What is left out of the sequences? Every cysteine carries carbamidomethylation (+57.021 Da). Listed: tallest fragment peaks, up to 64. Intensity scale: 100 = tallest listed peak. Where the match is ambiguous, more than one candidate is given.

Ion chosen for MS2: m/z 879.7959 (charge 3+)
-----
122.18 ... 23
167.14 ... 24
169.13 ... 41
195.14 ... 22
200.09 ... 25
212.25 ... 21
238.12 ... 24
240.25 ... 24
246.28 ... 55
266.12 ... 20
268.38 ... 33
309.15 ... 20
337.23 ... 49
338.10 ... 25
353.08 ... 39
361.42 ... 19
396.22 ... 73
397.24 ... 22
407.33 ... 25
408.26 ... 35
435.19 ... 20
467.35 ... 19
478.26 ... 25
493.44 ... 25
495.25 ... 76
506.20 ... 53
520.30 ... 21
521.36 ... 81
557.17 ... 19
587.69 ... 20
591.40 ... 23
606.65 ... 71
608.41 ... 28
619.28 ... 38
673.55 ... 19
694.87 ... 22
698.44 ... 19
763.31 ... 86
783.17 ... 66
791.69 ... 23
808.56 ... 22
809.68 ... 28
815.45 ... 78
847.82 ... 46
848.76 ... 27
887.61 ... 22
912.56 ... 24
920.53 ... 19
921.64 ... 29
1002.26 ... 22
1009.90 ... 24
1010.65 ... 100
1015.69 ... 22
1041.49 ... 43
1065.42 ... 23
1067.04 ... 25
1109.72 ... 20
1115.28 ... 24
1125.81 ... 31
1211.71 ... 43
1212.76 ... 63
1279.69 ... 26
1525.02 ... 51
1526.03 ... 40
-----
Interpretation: APS(ph)VALPVAQVPTDPGHFSVLLDVK [almost certain]
Molecular formula: C118H190N29O37P
Precursor mass error: +1.7 ppm
Bond coverage: 9 of 24
Taxon: Homo sapiens
Neutral mass: 2636.366 Da
Order not fixed by the main ion series: A1-P2, S3-V4, P7-V8, A9-V11, P12-D14, P15-H17, F18-D23, V24-K25
Marked peaks:
-----
122.18 ... 23 [?]
167.14 ... 24 [?]
169.13 ... 41 [b2+]
195.14 ... 22 [?]
200.09 ... 25 [?]
212.25 ... 21 [?]
238.12 ... 24 [b3-H3PO4+]
240.25 ... 24 [?]
246.28 ... 55 [y2+]
266.12 ... 20 [?]
268.38 ... 33 [?]
309.15 ... 20 [?]
337.23 ... 49 [b4-H3PO4+]
338.10 ... 25 [?]
353.08 ... 39 [?]
361.42 ... 19 [?]
396.22 ... 73 [?]
397.24 ... 22 [?]
407.33 ... 25 [?]
408.26 ... 35 [b5-H3PO4+]
435.19 ... 20 [b4+]
467.35 ... 19 [?]
478.26 ... 25 [a5+]
493.44 ... 25 [?]
495.25 ... 76 [?]
506.20 ... 53 [b5+]
520.30 ... 21 [?]
521.36 ... 81 [b6-H3PO4+]
557.17 ... 19 [?]
587.69 ... 20 [?]
591.40 ... 23 [?]
606.65 ... 71 [y11++]
608.41 ... 28 [y17+++]
619.28 ... 38 [b6+]
673.55 ... 19 [?]
694.87 ... 22 [?]
698.44 ... 19 [b7-H2O+]
763.31 ... 86 [y14++]
783.17 ... 66 [?]
791.69 ... 23 [?]
808.56 ... 22 [?]
809.68 ... 28 [?]
815.45 ... 78 [b8+]
847.82 ... 46 [?]
848.76 ... 27 [?]
887.61 ... 22 [?]
912.56 ... 24 [?]
920.53 ... 19 [y8+]
921.64 ... 29 [?]
1002.26 ... 22 [?]
1009.90 ... 24 [y19++]
1010.65 ... 100 [?]
1015.69 ... 22 [b11-H3PO4+]
1041.49 ... 43 [?]
1065.42 ... 23 [?]
1067.04 ... 25 [y20++]
1109.72 ... 20 [?]
1115.28 ... 24 [?]
1125.81 ... 31 [?]
1211.71 ... 43 [y11+]
1212.76 ... 63 [?]
1279.69 ... 26 [?]
1525.02 ... 51 [y14+]
1526.03 ... 40 [y14+ iso1]
-----

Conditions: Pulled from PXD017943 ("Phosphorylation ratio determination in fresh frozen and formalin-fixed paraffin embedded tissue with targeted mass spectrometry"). This sample is of Homo sapiens origin. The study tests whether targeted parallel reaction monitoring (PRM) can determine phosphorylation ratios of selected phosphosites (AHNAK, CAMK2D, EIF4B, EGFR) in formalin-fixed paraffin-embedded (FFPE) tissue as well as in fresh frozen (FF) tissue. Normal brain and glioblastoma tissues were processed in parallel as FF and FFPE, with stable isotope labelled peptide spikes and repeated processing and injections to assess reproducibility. Conditions of this sample: material: formalin-fixed paraffin-embedded brain tissue; clinical group: glioblastoma multiforme. The instrument used was Orbitrap Fusion Lumos. Expect fragment mass errors of up to 0.5 m/z.